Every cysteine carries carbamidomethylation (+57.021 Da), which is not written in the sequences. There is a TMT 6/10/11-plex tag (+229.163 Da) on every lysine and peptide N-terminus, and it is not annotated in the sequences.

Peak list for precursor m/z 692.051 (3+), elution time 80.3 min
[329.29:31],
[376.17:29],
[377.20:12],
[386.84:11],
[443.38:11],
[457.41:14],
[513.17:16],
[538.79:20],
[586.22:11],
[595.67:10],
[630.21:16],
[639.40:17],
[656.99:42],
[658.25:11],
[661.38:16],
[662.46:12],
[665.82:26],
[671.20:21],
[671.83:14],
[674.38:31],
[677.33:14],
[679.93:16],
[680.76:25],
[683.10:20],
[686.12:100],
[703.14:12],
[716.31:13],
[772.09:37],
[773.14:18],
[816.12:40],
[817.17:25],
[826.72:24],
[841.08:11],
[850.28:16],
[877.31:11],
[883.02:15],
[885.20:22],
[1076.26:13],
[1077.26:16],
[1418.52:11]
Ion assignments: 656.99 = y4, 816.12 = b5, 772.09 = y5, 329.29 = y4^2, 376.17 = y1, 817.17 = b5 M+1, 885.20 = y6, 538.79 = b7^2, 773.14 = y5 M+1, 850.28 = b13^2, 630.21 = y9^2, 513.17 = y2, 677.33 = y10-H2O^2, 1076.26 = b7, 703.14 = b4, 586.22 = b8-H2O^2, 595.67 = b8^2
Leading candidate: DFPNLPYLIDGSHK [near certain, 99%]
Mods: only the fixed ones
Explained intensity: 45%
Bonds covered: 8 of 13
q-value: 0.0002
Neutral mass: 2073.131 Da
Residues the ladder does not order: D1-N4, P6-Y7, G11-S12

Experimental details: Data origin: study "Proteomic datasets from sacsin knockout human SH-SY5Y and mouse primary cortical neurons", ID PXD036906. Sample from Mus musculus. Digestion: trypsin. The fragmentation method was CID. Fragment tolerance: 0.5 m/z.